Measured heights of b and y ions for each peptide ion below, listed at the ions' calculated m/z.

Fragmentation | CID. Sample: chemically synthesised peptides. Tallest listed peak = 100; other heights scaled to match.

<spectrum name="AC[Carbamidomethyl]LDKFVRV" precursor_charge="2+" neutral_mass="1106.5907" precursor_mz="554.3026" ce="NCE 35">
<mass_to_charge>648.42 518.78 520.32 876.53 763.45 495.76 438.77 232.08 460.19 373.26 274.19 834.42 345.16 735.35 382.23 588.28 260.67 324.71 368.18 990.52</mass_to_charge>
<rel>100.0 98.0 94.0 91.0 90.0 75.0 62.0 54.0 34.0 31.0 26.0 24.0 16.0 13.0 6.0 6.0 2.0 2.0 1.0 1.0</rel>
<assignment>"y5+" "y8++" "y4+" "y7+" "y6+" "b8++" "y7++" "b2+" "b4+" "y3+" "y2+" "b7+" "b3+" "b6+" "y6++" "b5+" "y4++" "y5++" "b6++" "b8+"</assignment>
</spectrum>

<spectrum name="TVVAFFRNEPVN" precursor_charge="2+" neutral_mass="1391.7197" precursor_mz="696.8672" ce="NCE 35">
<mass_to_charge>1064.55 329.18 581.31 630.84 1022.51 875.44 665.37 596.81 572.27 728.37 821.47 371.23 935.51 518.30 1260.67 532.78 458.22 547.27 646.34 511.76 438.22 468.26 300.19</mass_to_charge>
<rel>100.0 43.7 37.9 36.8 32.2 27.6 23.0 16.1 14.9 14.9 11.5 9.2 8.0 6.9 6.9 5.7 4.6 4.6 4.6 3.4 2.3 2.3 1.1</rel>
<assignment>"b9+" "y3+" "b10++" "b11++" "y8+" "y7+" "b6+" "y10++" "y5+" "y6+" "b7+" "b4+" "b8+" "b5+" "b11+" "b9++" "y4+" "y9++" "y11++" "y8++" "y7++" "b8++" "b3+"</assignment>
</spectrum>

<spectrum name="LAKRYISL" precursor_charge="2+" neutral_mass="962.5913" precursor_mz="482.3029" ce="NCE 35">
<mass_to_charge>425.76 745.47 390.24 416.76 219.13 373.24 779.48 651.38 632.39 850.51 185.13 469.32 832.50 316.70</mass_to_charge>
<rel>100.0 49.0 42.0 36.0 26.0 25.0 23.0 14.0 11.0 10.0 7.0 5.0 5.0 1.0</rel>
<assignment>"y7++" "b6+" "y6++" "b7++" "y2+" "b6++" "y6+" "y5+" "b5+" "y7+" "b2+" "b4+" "b7+" "b5++"</assignment>
</spectrum>